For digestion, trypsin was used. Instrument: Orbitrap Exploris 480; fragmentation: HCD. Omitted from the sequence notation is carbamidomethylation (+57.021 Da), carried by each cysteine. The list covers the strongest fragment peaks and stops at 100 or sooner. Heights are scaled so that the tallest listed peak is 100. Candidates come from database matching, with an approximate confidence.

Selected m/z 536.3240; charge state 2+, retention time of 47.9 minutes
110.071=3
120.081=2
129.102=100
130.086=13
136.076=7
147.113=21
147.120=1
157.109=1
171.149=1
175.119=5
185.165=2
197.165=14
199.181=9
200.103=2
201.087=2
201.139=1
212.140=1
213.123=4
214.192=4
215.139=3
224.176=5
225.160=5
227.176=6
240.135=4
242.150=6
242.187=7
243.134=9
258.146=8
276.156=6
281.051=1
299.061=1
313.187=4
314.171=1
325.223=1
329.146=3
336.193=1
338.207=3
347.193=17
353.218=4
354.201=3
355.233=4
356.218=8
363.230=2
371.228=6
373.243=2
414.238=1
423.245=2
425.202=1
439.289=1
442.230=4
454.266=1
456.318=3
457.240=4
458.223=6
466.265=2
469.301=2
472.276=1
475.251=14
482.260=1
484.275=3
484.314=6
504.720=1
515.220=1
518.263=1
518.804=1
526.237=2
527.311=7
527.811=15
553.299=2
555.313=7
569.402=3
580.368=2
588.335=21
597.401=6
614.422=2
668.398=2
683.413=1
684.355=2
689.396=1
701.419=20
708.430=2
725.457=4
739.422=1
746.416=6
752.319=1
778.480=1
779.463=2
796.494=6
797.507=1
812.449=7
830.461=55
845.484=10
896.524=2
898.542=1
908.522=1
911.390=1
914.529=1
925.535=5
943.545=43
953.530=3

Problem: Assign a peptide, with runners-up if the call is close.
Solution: KLEILQAEK, probability 0.99

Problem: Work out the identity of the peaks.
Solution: 129.102 y1-H2O | 130.086 y1-NH3 | 147.113 y1 | 199.181 internal IL-CO | 200.103 internal QA | 201.087 internal AE | 214.192 a2 | 215.139 internal LE-CO | 224.176 b2-H2O | 225.160 b2-NH3 | 227.176 internal IL | 242.150 internal LQ | 242.187 b2 | 243.134 internal LE | 258.146 y2-H2O | 276.156 y2 | 313.187 internal LQA | 329.146 internal QAE | 338.207 internal LEI-H2O | 347.193 y3 | 353.218 b3-H2O | 354.201 b3-NH3 | 355.233 internal ILQ | 356.218 internal LEI | 363.230 b6^2 | 371.228 b3 | 442.230 internal LQAE | 454.266 b8-H2O^2 | 456.318 a4 | 457.240 y4-H2O | 458.223 y4-NH3 | 469.301 internal LEIL | 472.276 y8^2 | 475.251 y4 | 484.275 internal EILQ | 484.314 b4 | 527.811 precursor-NH3^2 | 569.402 a5 | 580.368 b5-NH3 | 588.335 y5 | 597.401 b5 | 683.413 y6-H2O | 701.419 y6 | 708.430 b6-NH3 | 725.457 b6 | 778.480 b7-H2O | 779.463 b7-NH3 | 796.494 b7 | 812.449 y7-H2O | 830.461 y7 | 925.535 b8 | 943.545 y8